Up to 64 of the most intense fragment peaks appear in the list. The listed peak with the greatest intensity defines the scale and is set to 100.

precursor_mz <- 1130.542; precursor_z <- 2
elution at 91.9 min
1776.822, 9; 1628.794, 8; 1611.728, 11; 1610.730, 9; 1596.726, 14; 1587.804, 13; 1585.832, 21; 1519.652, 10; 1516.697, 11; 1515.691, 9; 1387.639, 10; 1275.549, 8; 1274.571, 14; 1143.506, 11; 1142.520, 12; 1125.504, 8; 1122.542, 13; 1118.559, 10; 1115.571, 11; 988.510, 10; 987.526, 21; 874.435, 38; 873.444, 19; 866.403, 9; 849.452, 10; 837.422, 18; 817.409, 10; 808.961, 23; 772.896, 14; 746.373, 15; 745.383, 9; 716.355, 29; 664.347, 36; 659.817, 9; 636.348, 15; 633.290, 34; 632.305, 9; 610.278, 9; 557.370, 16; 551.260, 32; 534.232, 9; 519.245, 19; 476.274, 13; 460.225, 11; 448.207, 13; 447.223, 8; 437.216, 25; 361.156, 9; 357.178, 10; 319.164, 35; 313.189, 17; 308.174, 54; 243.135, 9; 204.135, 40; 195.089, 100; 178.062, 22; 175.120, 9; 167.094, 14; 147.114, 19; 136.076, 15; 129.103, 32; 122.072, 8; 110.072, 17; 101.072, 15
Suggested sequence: GHLENISNNYMIGAINAEN(deam)GK [99%]
PTMs: deamidation on N19
Formula: C95H150N28O34S
Theoretical neutral mass: 2259.0590 Da
Matched intensity: 58%
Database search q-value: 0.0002
Protein: Aconitate hydratase, mitochondrial (ACO1, P82611)
Precursor neutral mass: 2259.069 Da
Residues the ladder does not order: G1-H2, S7-Y10
Fragment ions:
110.07	imm. H
129.10	y_1-H2O
136.08	imm. Y
147.11	y_1
167.09	a_2
195.09	b_2
204.14	y_2
243.14	LE internal
308.17	b_3
319.16	y_3
357.18	LEN internal
437.22	b_4
448.21	y_4
519.25	y_5
534.23	b_5-NH3
551.26	b_5
632.31	y_12-H2O^2
633.29	y_6
636.35	a_6
664.35	b_6
746.37	y_7
817.41	y_8
874.44	y_9
987.53	y_10
1118.56	y_11
1125.50	b_10-NH3
1142.52	b_10

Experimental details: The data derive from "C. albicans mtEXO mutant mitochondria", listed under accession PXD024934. In terms of species, the sample is from Candida albicans. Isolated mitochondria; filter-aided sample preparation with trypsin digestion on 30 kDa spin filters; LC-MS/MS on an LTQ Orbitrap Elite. Conditions of this sample: material: isolated mitochondria; extract: FASP trypsin digest. The protease here was trypsin. Recorded with HCD fragmentation (instrument: LTQ Orbitrap Elite).